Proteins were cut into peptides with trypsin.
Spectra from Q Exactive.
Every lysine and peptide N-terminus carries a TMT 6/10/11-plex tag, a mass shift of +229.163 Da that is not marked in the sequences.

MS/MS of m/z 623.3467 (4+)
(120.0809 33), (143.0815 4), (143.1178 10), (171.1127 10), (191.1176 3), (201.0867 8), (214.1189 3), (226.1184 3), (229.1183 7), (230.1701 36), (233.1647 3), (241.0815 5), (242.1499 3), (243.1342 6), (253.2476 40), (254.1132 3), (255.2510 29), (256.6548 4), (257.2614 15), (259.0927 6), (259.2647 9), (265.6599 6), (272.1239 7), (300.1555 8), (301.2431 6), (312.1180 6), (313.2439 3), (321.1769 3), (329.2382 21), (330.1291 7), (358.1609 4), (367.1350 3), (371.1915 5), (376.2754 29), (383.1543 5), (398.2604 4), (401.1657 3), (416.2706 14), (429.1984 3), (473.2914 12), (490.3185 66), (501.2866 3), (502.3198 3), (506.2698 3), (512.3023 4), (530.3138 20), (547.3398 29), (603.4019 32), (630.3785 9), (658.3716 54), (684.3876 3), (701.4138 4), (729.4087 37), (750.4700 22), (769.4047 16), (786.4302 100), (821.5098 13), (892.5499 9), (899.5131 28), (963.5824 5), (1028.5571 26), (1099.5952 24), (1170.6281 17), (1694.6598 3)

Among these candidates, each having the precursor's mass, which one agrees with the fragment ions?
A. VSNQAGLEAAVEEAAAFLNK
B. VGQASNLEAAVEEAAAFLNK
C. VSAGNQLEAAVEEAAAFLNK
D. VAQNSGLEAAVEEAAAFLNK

A
Match counts for b and y ions: 17 for A, 13 for B, 15 for C and 14 for D.

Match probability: 0.99
Interpreted peaks: 120.0809: immonium F, 143.0815: internal AA, 143.1178: internal GL-CO, 171.1127: internal GL, 201.0867: internal EA, 214.1189: internal AAA, 229.1183: internal VE, 230.1701: intact tag, 241.0815: internal EE-H2O, 242.1499: internal AGL, 243.1342: internal LE, 254.1132: internal EAA-H2O, 259.0927: internal EE, 272.1239: internal EAA, 300.1555: internal GLE, 301.2431: a1, 312.1180: internal EEA-H2O, 329.2382: b1, 330.1291: internal EEA, 358.1609: internal VEE, 371.1915: internal AGLE, 376.2754: y1, 398.2604: b2-H2O, 401.1657: internal EEAA, 416.2706: b2, 429.1984: internal AVEE, 473.2914: y2-NH3, 490.3185: y2, 502.3198: a3, 512.3023: b3-H2O, 530.3138: b3, 603.4019: y3, 630.3785: a4, 658.3716: b4, 701.4138: a5, 729.4087: b5, 750.4700: y4, 769.4047: b6-NH3, 786.4302: b6, 821.5098: y5, 892.5499: y6, 899.5131: b7, 963.5824: y7, 1028.5571: b8, 1099.5952: b9, 1170.6281: b10